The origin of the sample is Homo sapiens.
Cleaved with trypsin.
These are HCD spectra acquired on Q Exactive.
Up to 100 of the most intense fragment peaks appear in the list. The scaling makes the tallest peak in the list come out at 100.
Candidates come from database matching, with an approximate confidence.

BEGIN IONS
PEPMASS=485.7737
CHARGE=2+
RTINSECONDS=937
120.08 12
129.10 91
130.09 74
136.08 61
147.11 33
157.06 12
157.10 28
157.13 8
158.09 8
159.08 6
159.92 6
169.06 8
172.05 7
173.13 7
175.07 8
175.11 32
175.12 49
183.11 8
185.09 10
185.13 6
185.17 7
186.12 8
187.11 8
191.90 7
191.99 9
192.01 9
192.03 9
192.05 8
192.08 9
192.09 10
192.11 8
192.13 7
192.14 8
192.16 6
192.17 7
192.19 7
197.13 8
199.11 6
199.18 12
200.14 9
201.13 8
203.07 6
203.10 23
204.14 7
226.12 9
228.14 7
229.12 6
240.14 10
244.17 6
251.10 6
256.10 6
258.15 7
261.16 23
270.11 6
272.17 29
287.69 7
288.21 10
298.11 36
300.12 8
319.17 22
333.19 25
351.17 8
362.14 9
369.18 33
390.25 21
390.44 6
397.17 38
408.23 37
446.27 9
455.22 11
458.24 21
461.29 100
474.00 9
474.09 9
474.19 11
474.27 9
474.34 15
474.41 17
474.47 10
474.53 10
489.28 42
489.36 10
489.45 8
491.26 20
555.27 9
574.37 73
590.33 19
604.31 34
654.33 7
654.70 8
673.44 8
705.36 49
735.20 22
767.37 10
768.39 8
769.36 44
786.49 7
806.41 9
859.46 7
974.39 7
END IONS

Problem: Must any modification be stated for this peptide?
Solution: Yes, this peptide has cyclisation to pyroglutamate on the N-terminus.

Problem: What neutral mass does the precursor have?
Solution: First m/z − 1.00728, then × 2: 969.533 Da.

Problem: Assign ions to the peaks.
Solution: [(129.10, "y1-H2O"), (130.09, "y1-NH3"), (147.11, "y1"), (169.06, "b2"), (270.11, "a3"), (287.69, "y5++"), (298.11, "b3"), (369.18, "a4"), (390.25, "y3"), (397.17, "b4"), (461.29, "y4"), (574.37, "y5"), (673.44, "y6")]

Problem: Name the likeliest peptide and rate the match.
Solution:
1. [Gln->pyro-Glu]-QGEVLASRK (secure, 99%)
Probably mixed in: TTDVM[Oxidation]FGGK/2 at m/z 486.23, with b2 203.10, y2 204.14, y3 261.16, y4 408.23, y5 555.27, y7 769.36